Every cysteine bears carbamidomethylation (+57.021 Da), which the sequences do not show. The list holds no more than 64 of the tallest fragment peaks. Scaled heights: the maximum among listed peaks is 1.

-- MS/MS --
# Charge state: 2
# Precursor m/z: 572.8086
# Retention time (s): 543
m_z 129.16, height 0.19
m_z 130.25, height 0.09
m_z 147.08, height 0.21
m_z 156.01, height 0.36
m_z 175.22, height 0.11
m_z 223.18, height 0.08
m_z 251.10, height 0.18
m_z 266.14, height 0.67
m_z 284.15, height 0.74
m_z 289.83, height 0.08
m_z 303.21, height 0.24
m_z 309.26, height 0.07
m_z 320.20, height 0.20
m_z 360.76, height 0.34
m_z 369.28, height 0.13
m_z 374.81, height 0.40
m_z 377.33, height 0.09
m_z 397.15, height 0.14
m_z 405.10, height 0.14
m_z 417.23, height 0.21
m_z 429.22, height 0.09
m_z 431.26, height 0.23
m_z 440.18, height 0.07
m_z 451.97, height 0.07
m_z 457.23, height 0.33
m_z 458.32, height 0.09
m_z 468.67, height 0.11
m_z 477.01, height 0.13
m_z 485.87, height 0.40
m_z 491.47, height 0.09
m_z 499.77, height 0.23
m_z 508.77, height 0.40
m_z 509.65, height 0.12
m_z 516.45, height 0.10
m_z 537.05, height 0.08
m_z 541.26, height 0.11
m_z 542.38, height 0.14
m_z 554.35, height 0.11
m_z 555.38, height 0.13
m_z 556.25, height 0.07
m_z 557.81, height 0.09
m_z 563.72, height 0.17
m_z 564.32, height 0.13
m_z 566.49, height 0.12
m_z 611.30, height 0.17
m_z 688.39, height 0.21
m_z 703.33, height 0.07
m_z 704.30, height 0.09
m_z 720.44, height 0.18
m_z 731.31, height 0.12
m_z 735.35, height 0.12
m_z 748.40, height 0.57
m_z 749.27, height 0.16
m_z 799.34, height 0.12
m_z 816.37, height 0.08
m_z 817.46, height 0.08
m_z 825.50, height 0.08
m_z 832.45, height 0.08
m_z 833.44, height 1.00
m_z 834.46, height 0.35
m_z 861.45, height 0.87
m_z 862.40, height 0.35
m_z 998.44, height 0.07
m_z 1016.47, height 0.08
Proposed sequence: YRHPGHIHK 0.99
Modifications: none
Calculated mass: 1143.6050 Da
Explained intensity: 52%
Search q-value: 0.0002
From protein: Malonyl-CoA-acyl carrier protein transacylase, mitochondrial (MCAT, Q8IVS2)
Protein positions: 306-314
Organism: Homo sapiens
Precursor neutral mass: 1143.603 Da
Order not shown by the fragments: none
Labelled peaks:
- 129.16: y1-H2O
- 147.08: y1
- 266.14: y2-H2O
- 284.15: y2
- 303.21: b2-NH3
- 320.20: b2
- 374.81: b6 2+
- 397.15: y3
- 429.22: a3
- 431.26: b7 2+
- 440.18: b3-NH3
- 457.23: b3
- 458.32: b3 iso1
- 491.47: y8 2+
- 499.77: b8 2+
- 554.35: b4
- 563.72: precursor-H2O 2+
- 611.30: b5
- 688.39: y6
- 731.31: b6-NH3
- 748.40: b6
- 749.27: b6 iso1
- 825.50: y7
- 861.45: b7
- 862.40: b7 iso1
- 998.44: b8

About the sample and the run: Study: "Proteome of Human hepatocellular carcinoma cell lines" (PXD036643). Sample from Homo sapiens. Experimental condition: run type: fraction series; strain: HCCLM3; material: cultured cells; health: hepatocellular carcinoma; medium: DMEM with 10% fetal bovine serum; extract: whole-cell lysate tryptic peptides, high-pH reversed-phase fractionated; fraction: 4. Proteins were subjected to digestion with trypsin. The spectra come from Q Exactive HF, and fragmentation was by HCD. Low-resolution MS/MS; allow 0.5 m/z on fragment masses.